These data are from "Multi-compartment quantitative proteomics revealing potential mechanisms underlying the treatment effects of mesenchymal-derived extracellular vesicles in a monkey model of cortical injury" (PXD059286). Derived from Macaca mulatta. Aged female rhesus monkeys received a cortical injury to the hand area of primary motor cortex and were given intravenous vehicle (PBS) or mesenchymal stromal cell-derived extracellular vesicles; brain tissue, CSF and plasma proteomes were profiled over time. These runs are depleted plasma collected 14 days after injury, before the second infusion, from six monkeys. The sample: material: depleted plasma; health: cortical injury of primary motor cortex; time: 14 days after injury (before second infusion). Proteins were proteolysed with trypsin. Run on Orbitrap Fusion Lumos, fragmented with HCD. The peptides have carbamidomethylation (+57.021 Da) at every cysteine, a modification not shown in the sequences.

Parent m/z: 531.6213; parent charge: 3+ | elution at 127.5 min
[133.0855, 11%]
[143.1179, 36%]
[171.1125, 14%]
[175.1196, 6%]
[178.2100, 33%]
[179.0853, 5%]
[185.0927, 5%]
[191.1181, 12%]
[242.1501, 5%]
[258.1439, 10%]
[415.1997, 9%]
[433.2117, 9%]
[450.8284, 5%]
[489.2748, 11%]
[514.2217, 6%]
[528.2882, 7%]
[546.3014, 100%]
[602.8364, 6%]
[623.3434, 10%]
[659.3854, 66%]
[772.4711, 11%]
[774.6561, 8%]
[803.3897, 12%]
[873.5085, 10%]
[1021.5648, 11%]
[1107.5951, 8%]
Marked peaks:
a2 143.1179
b2 171.1125
y1 175.1196
internal PS 185.0927
b3 258.1439
internal VSMP 415.1997
y4 489.2748
y5-18 528.2882
y5 546.3014
y11^2 602.8364
y6 659.3854
y7 772.4711
b8-18 803.3897
y8 873.5085
y10 1107.5951
Proposed sequence: AVSMPSFTILGSNIR (0.99)
Modifications: none | Molecular formula: C70H117N19O21S | Precursor mass error: +1.8 ppm | Bonds covered: 10 of 14 | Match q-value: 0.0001 | Measured neutral mass: 1591.842 Da | Residues whose order the peaks leave open: A1-V2, S6-F7, S12-I14